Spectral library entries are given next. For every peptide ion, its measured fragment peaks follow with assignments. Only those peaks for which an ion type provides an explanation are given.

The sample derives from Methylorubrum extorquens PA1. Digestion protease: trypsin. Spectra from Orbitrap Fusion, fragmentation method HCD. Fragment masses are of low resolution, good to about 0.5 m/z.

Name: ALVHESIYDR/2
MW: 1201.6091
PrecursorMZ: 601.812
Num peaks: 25
110.2 85 immonium H
157.2 177 a2 or y1-H2O
175.1 200 y1
185.1 375 b2
284.3 37 b3
393.2 80 a4
421.2 76 b4
422.3 22 b4 isotope
453.1 89 y3
460.2 999 y7++
509.8 377 y8++
550.3 124 b5
566.5 158 y9++ or y4
637.5 47 b6
653.4 351 y5
654.5 66 y5 isotope
732.4 25 b7-H2O
764.4 69 y6-H2O
782.4 552 y6
783.5 92 y6 isotope
919.5 383 y7
920.4 105 y7 isotope
1018.7 76 y8
1019.6 44 y8 isotope
1028.7 32 b9
Confidence: 99%

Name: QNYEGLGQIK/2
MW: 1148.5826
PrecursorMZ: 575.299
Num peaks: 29
129.2 80 y1-H2O
136.1 366 immonium Y
147.2 161 y1
225.1 93 b2-H2O
226.2 139 b2-NH3
243.1 98 b2
260.2 85 y2
371.2 28 y3-NH3
388.5 105 y3
389.2 135 b3-NH3
390.1 42 b3-NH3 isotope
428.3 40 y4-NH3
445.2 284 y4
446.2 20 y4 isotope
517.2 51 b4-H2O
558.3 146 y5
566.4 999 precursor-H2O++
598.3 28 y6-NH3
615.4 609 y6
616.4 139 y6 isotope
687.4 70 b6-H2O
726.5 130 y7-H2O
727.5 38 y7-H2O isotope
744.5 241 y7
745.4 92 y7 isotope
907.5 219 y8
908.6 54 y8 isotope
985.6 39 b9-H2O
1021.7 37 y9
Confidence: 99%

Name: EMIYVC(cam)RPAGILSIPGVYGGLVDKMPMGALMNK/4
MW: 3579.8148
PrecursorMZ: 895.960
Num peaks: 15
129.1 74 y1-H2O
136.2 105 immonium Y
233.1 186 a2
261.0 456 y2 or b2
356.1 107 b3-H2O
374.2 106 b3 or y3-H2O
392.2 68 y3
589.4 65 b10++
633.4 62 y6
702.6 89 b12++
861.6 147 y8
879.4 105 b16++
982.6 221 y28+++
989.9 999 y19++
1016.0 348 y29+++
Confidence: 99%

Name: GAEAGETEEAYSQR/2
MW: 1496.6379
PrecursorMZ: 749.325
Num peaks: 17
129.2 999 b2
175.2 313 y1
230.1 184 a3
258.0 886 b3
303.0 315 y2
329.1 348 b4
390.2 900 y3
553.3 666 y4
554.2 322 y4 isotope
624.4 674 y5
740.6 783 precursor-H2O++
753.4 393 y6
856.5 226 b9-H2O
882.6 493 y7
983.6 470 y8
1112.7 173 y9
1169.6 613 y10
Confidence: 99%

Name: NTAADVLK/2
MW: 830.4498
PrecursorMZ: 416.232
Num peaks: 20
129.1 584 y1-H2O
147.2 668 y1
188.0 577 a2
198.0 86 b2-H2O
199.1 177 b2-NH3
216.1 392 b2
242.2 261 y2-H2O
260.1 584 y2
269.1 75 b3-H2O
270.1 91 b3-NH3
359.2 396 y3
407.5 209 precursor-H2O++
455.3 100 b5-H2O
474.4 207 y4
545.3 999 y5
546.3 414 y5 isotope
554.3 69 b6-H2O
616.4 799 y6
617.4 168 y6 isotope
717.3 99 y7
Confidence: 99%

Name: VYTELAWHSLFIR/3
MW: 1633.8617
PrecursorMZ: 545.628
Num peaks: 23
120.2 236 immonium F
136.1 826 immonium Y
159.2 296 immonium W
175.3 287 y1
235.1 723 a2
263.0 254 b2
344.2 81 y8+++
386.7 235 y6++
479.7 396 y7++
493.1 99 b4
500.7 93 b8++
515.4 338 y8++
548.4 113 y4
571.8 406 y9++
635.4 382 y5
687.1 999 y11++
768.6 241 y12++
772.5 469 y6
773.6 118 y6 isotope
958.7 253 y7
959.6 108 y7 isotope
1029.7 163 y8
1030.6 90 y8 isotope
Confidence: 99%